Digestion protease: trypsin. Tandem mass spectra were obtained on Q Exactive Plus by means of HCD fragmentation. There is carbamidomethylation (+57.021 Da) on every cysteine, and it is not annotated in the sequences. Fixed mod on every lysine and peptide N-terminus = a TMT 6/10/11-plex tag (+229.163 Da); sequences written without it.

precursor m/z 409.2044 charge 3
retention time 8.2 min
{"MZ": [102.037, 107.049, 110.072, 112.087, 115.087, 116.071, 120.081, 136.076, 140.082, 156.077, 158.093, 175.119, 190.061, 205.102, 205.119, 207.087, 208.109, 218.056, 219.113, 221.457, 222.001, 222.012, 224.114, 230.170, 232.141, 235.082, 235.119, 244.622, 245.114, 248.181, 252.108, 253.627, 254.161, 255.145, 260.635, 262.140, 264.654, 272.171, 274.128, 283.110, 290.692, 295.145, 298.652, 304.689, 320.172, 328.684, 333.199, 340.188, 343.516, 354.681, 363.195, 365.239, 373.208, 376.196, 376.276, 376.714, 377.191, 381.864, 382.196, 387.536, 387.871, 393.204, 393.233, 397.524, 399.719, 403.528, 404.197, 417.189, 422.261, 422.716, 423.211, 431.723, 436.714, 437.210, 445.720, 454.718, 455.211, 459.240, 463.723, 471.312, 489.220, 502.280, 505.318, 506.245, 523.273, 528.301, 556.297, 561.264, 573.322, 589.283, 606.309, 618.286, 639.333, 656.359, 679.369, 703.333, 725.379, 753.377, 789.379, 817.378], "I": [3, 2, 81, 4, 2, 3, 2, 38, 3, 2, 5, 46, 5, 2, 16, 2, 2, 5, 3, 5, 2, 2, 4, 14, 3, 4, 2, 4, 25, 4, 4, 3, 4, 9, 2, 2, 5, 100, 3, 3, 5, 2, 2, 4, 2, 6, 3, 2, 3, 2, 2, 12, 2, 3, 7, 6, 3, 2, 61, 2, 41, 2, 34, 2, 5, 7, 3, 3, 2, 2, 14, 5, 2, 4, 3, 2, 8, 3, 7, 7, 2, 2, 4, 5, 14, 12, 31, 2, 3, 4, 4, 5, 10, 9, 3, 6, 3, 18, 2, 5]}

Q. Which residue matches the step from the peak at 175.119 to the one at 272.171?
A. Observed 97.052, residue mass 97.053, matched to proline (P).

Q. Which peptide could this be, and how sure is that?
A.
1. YYM(+15.99)NHPR - confident, 99%

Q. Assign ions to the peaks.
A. 110.072 Imm-H | 112.087 Imm-R-NH3 | 136.076 Imm-Y | 158.093 y1-NH3+ | 175.119 y1+ | 205.119 y3++ | 224.114 internal NH-CO | 230.170 intact tag | 235.119 internal HP | 252.108 internal NH | 253.627 y4-NH3++ | 254.161 y2-H2O+ | 255.145 y2-NH3+ | 262.140 y4++ | 272.171 y2+ | 365.239 a1+ | 387.871 precursor-CH4SO+++ | 393.233 b1+ | 403.528 precursor-NH3+++ | 417.189 y6++ | 506.245 y4-NH3+ | 523.273 y4+ | 528.301 a2+ | 556.297 b2+ | 606.309 y5-CH4SO+ | 639.333 b3-CH4SO+ | 703.333 b3+ | 753.377 b4-CH4SO+ | 789.379 a4+ | 817.378 b4+

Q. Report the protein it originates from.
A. Alkylhydroperoxidase family enzyme, contains CxxC motif (DQK91_15660, A0A6P1ZDI2), residues 51 to 57.

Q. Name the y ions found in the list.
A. y1, y2, y3, y4 and y6.